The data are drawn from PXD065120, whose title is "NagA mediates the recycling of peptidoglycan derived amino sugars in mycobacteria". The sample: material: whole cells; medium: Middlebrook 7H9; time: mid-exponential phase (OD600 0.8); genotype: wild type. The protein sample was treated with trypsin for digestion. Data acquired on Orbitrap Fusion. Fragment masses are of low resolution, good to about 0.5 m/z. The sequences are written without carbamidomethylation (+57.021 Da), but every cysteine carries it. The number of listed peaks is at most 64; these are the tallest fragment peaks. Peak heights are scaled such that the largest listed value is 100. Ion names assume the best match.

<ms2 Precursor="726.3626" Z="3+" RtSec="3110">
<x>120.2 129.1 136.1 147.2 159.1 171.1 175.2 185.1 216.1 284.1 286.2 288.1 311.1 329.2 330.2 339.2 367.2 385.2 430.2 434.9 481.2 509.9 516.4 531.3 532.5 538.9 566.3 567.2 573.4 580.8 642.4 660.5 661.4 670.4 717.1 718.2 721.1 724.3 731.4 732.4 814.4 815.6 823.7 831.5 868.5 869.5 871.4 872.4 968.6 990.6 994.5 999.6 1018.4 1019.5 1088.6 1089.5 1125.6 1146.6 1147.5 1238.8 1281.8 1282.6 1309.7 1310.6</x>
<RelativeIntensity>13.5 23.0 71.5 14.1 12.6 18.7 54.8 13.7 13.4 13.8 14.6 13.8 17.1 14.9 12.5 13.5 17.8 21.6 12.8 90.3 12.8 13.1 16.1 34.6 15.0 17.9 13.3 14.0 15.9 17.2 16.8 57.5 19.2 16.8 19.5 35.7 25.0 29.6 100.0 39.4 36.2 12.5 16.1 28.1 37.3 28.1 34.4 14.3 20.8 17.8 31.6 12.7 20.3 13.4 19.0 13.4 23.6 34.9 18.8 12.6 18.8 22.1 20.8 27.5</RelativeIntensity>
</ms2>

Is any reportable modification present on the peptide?
Negative.

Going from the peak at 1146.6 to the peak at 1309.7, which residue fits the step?
Gap of 163.1 observed, consistent with residue mass 163.1 for tyrosine (Y).

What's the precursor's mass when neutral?
The neutral mass is 2176.066 Da, from (m/z − 1.00728) × 3.

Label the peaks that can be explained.
- 175.2: y1 +R
- 430.2: y4 +ALA
- 531.3: y5 +T
- 660.5: y6 +E
- 731.4: y7 +A
- 868.5: y8 +H
- 434.9: y8²⁺
- 516.4: y9²⁺ +Y
- 1088.6: y10 +G
- 580.8: y11²⁺ +A
- 385.2: b3 +LRD
- 814.4: b7
- 871.4: b8 +G
- 1018.4: b9 +F
- 509.9: b9²⁺
- 1146.6: b11 +AG
- 1309.7: b12 +Y
- 642.4: y6-H2O
- 367.2: b3-H2O
- 481.2: b4-H2O
- 990.6: a9
- 120.2: imm. F
- 136.1: imm. Y
- 532.5: y5 M+1
- 661.4: y6 M+1
- 732.4: y7 M+1
- 815.6: b7 M+1
- 872.4: b8 M+1
- 1019.5: b9 M+1
- 1147.5: b11 M+1

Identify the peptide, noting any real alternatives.
1. LRDNSLDGFAGYHAETALAR: 99%

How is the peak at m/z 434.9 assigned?
m/z 434.9 is labelled y8²⁺, which refers to the last 8 residues (HAETALAR), charge 2+.

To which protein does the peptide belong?
Oxidoreductase (MSMEG_3137, A0QX14), residues 348 to 367.